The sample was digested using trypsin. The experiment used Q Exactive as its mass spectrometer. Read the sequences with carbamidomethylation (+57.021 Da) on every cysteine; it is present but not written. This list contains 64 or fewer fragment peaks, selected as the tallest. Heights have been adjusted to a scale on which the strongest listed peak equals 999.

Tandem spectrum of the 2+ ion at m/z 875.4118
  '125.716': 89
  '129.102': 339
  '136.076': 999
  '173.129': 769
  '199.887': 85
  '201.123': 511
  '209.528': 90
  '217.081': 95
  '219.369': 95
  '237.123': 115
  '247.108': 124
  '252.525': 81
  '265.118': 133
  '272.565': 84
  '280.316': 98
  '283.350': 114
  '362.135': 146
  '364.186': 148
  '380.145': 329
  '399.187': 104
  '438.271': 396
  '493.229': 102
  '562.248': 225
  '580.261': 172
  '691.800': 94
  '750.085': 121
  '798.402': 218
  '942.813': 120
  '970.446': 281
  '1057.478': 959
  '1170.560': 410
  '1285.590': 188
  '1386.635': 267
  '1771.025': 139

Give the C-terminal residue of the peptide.
The residue is lysine (K).

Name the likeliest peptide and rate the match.
SLYTDISGDTSGDYKK, probability 99%

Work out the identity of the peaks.
129.102 → y1-H2O+
136.076 → Imm-Y
173.129 → a2+
201.123 → b2+
217.081 → internal TD
237.123 → internal YT-CO
247.108 → internal YT-H2O
265.118 → internal YT
362.135 → internal YTD-H2O
364.186 → b3+
380.145 → internal YTD
438.271 → y3+
493.229 → internal LYTD
562.248 → b5-H2O+
580.261 → b5+
798.402 → y7+
970.446 → y9+
1057.478 → y10+
1170.560 → y11+
1285.590 → y12+
1386.635 → y13+

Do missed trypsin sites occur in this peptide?
Yes, 1; the enzyme did not cut after K15.

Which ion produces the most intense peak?
The ion at m/z 136.076 is Imm-Y, corresponding to the immonium ion of tyrosine.

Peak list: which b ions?
b2, b3 and b5.

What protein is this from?
Annexin (anxa11a, A0A8C4GN54), residues 545 to 560.